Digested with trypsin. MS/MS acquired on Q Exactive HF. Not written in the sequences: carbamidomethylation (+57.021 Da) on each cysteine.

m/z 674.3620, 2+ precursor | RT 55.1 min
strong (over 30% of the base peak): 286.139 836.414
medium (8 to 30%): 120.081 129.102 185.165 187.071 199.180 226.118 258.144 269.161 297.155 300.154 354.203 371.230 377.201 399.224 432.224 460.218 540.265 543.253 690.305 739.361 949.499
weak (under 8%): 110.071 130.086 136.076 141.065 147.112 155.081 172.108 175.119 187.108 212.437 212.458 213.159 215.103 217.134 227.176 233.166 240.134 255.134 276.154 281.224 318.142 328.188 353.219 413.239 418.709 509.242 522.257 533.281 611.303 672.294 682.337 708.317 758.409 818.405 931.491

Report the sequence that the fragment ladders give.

The precursor appears at m/z 674.3620 with charge 2+; its neutral mass is 1346.709 Da.

Take water plus a proton (19.018) as the start and read the y series from the C-terminus:
y1 147.112: +128.094 = K
y2 276.154: +129.042 = E
y3 377.201: +101.047 = T
y4 540.265: +163.064 = Y
y5 611.303: +71.038 = A
y6 682.337: +71.034 = A
y7 739.361: +57.024 = G
y8 836.414: +97.053 = P
y9 949.499: +113.085 = L/I
How far from the last y ion to MH+? 398.22 = a gap of unknown composition

The b-ion series, read from the N-terminus, with a start of 1.007 (one proton):
b? 187.071: +186.064 = maybe W, or A + D, or E + G; order not shown
b? 286.139: +99.068 = V
b? 399.224: +113.085 = L/I

These singly charged ions give only part of the sequence: (186.064 Da)VLLPGAAYTEK. Each L may be isoleucine.

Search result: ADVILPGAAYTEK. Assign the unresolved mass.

The gap of 186.064 is AD, calculated 186.064.
Total: 1346.708 Da calculated, 1346.709 Da from the precursor.

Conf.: almost certain
Fragment annotation:
147.112  y1+
276.154  y2+
377.201  y3+
540.265  y4+
611.303  y5+
682.337  y6+
739.361  y7+
836.414  y8+
418.709  y8++
949.499  y9+
187.071  b2+
286.139  b3+
399.224  b4+
129.102  y1-H2O+
130.086  y1-NH3+
522.257  y4-H2O+
818.405  y8-H2O+
931.491  y9-H2O+
258.144  a3+
371.230  a4+
155.081  internal PG
185.165  internal VI-CO
187.108  internal DV-CO
199.180  internal IL-CO
213.159  internal VI
215.103  internal DV
226.118  internal PGA
227.176  internal IL
297.155  internal PGAA
328.188  internal DVI
460.218  internal PGAAY
136.076  immonium Y